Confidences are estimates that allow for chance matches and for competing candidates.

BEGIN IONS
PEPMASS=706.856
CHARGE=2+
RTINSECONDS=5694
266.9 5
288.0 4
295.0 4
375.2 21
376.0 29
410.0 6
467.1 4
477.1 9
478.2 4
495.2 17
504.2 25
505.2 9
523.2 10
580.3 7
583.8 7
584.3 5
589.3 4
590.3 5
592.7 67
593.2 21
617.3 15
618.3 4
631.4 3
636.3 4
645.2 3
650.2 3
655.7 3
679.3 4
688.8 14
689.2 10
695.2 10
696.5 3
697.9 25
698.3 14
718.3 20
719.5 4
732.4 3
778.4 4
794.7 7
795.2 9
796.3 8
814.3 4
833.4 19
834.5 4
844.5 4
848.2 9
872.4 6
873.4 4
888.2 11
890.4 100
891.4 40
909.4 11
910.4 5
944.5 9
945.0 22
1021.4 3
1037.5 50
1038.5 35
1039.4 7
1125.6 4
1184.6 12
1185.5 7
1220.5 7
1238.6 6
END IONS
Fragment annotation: 375.2: y(3) | 376.0: b(3) | 495.2: a(4) | 504.2: y(4) | 523.2: b(4) | 580.3: b(5) | 592.7: y(10)^2+ | 617.3: y(5) | 618.3: y(5) 13C | 695.2: b(6) | 697.9: precursor-H2O^2+ | 718.3: y(6) | 719.5: y(6) 13C | 778.4: b(7)-H2O | 796.3: b(7) | 833.4: y(7) | 834.5: y(7) 13C | 872.4: y(8)-H2O | 890.4: y(8) | 891.4: y(8) 13C | 909.4: b(8) | 910.4: b(8) 13C | 1037.5: y(9) | 1125.6: b(10) | 1184.6: y(10) | 1185.5: y(10) 13C | 1220.5: b(11)-H2O | 1238.6: b(11)
Leading candidate: LDFFGDTLESIR
Estimated confidence: secure
Runners-up: n/a
PTMs: none; Chemical formula: C64H97N15O21; Theoretical neutral mass: 1411.6983 Da; Backbone bonds with an ion: 10 of 11; Neutral mass: 1411.697 Da; Order taken from the database: L1-D2

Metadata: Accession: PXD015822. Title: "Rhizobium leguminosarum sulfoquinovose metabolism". Sample source (organism): Rhizobium cf. leguminosarum. Conditions of this sample: material: whole cell lysate; treatment: sulfoquinovose. Enzyme used for proteolysis: trypsin. Instrument: LTQ Orbitrap Elite; fragmentation: CID. Fragment masses are of low resolution, good to about 0.5 m/z.